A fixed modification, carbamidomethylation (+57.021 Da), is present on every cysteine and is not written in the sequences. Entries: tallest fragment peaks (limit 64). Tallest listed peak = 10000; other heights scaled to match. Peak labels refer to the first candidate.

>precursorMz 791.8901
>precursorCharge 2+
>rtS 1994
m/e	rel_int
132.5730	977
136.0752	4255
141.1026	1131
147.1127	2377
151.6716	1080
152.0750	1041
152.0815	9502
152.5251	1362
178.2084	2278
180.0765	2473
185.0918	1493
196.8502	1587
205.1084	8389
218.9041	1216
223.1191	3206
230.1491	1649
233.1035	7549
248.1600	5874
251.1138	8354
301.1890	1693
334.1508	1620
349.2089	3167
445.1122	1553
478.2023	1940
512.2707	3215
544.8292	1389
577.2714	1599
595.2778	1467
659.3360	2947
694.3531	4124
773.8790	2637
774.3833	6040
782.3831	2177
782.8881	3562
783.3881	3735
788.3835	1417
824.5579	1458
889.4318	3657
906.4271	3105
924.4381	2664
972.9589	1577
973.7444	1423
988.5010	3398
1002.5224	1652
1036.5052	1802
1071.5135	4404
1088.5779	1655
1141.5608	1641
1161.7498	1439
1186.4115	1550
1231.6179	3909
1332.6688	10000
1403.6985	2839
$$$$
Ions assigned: y1 (147.1127), y2 (248.1600), y3 (349.2089), y4 (512.2707), y5 (659.3360), y6 (788.3835), y7 (889.4318), y8 (988.5010), y11 (1231.6179), y12 (1332.6688), y13 (1403.6985), b1 (180.0765), b2 (251.1138), b6 (595.2778), b7 (694.3531), b9 (924.4381), b10 (1071.5135), y2-H2O (230.1491), b2-H2O (233.1035), b3-H2O (334.1508), b5-H2O (478.2023), b6-H2O (577.2714), b9-H2O (906.4271), a1 (152.0815), a2 (223.1191), prec-H2O^2 (782.8881), prec-NH3^2 (783.3881), immonium Y (136.0752)
Interpretation: [Acetyl]-HATGSVVTEFYTTK
Confidence: strong, 85%
Alternatives: anything else (very weak, 15%)
Modified residues: acetylation on the N-terminus
Chemical formula: C71H107N17O24
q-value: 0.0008
Protein: Uncharacterized protein (Fjoh_0601, A5FMD1)
Residues: 1241-1254
Species: Flavobacterium johnsoniae
Residues the ladder does not order: G4-V6

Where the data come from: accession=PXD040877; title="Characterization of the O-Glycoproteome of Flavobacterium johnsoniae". Sample from Flavobacterium johnsoniae UW101. Experimental condition: strain: UW101; extract: SDS-PAGE gel bands, trypsin digest. Digestion: trypsin. Spectra from Orbitrap Fusion Lumos.